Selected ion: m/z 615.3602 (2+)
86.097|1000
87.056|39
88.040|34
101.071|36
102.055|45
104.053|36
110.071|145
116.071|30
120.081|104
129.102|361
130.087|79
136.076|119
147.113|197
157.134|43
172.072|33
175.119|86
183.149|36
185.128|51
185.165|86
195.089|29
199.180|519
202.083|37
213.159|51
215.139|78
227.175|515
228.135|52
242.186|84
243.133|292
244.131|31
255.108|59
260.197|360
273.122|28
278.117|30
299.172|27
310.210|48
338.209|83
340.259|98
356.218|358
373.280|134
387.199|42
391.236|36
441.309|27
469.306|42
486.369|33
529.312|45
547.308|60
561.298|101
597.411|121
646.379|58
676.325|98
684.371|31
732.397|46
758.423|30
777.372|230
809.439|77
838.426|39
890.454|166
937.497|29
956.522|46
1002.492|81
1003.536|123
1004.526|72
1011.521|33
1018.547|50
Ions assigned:
- 86.097: imm. L/I
- 87.056: imm. N
- 101.071: imm. Q
- 129.102: y1-H2O
- 130.087: y1-NH3
- 147.113: y1
- 199.180: a2
- 215.139: internal IT
- 227.175: b2
- 340.259: b3
- 441.309: internal LIIT
- 561.298: y5
- 676.325: y6
- 777.372: y7
- 890.454: y8
- 1003.536: y9
Peptide call: ILIITN(deam)TNQAK
Match probability: 0.95
Mods: deamidation on N6; Elemental formula: C54H96N14O18; Explained intensity: 51%; Stretches of unproven order: T7-A10

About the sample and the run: The sample originates from Maribacter sp. MAR_2009_72. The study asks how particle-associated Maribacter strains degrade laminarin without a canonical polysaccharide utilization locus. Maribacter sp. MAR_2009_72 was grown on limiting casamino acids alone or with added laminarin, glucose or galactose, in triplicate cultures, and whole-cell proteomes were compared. Recorded for this sample: strain: MAR_2009_72 (DSM 29384); material: cells; medium: HaHa_100V with 0.3 g/L casamino acids; treatment: galactose; dose: 2 g/L; time: harvest at OD600 0.25. Proteins were proteolysed with trypsin. Acquisition: HCD on Q Exactive HF.